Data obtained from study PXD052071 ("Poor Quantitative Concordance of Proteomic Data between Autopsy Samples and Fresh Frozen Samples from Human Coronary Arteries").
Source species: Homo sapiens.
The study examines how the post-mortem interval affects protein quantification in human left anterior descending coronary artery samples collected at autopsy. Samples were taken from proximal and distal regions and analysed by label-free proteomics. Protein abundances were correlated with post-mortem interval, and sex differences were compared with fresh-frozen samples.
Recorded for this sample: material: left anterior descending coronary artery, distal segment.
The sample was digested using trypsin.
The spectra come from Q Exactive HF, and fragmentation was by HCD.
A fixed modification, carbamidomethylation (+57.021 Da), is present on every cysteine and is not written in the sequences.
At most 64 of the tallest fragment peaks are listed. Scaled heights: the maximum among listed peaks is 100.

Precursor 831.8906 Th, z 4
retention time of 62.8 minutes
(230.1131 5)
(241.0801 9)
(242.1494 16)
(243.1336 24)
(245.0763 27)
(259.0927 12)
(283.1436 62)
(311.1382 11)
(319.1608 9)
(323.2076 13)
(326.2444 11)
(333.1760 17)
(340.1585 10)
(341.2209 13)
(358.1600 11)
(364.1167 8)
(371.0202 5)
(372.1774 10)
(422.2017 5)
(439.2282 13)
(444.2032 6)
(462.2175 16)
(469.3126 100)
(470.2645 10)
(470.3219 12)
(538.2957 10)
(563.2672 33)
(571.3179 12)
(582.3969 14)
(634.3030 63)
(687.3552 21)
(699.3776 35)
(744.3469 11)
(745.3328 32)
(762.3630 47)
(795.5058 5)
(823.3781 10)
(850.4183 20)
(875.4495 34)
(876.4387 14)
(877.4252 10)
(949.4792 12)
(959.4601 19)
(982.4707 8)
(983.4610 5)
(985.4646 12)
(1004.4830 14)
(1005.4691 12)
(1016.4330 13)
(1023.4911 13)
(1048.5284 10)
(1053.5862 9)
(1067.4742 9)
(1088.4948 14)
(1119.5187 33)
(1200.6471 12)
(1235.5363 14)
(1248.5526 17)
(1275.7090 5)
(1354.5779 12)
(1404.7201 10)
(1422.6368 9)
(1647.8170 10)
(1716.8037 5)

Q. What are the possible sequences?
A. RALETQMEEM(ox)KTQLEELEDELQATEDAK
ID confidence: confident, 99%

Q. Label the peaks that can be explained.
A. 333.1760 (y3), 358.1600 (LED internal), 372.1774 (LEE internal), 444.2032 (y4-H2O), 462.2175 (y4), 470.2645 (b4), 563.2672 (y5), 571.3179 (b5), 634.3030 (y6), 699.3776 (b6), 744.3469 (y7-H2O), 745.3328 (y7-NH3), 762.3630 (y7), 875.4495 (y8), 959.4601 (b8), 982.4707 (b16(2+)), 1004.4830 (y9), 1088.4948 (b9), 1119.5187 (y10), 1235.5363 (b10), 1248.5526 (y11)

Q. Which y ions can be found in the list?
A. y3, y4, y5, y6, y7, y8, y9, y10 and y11.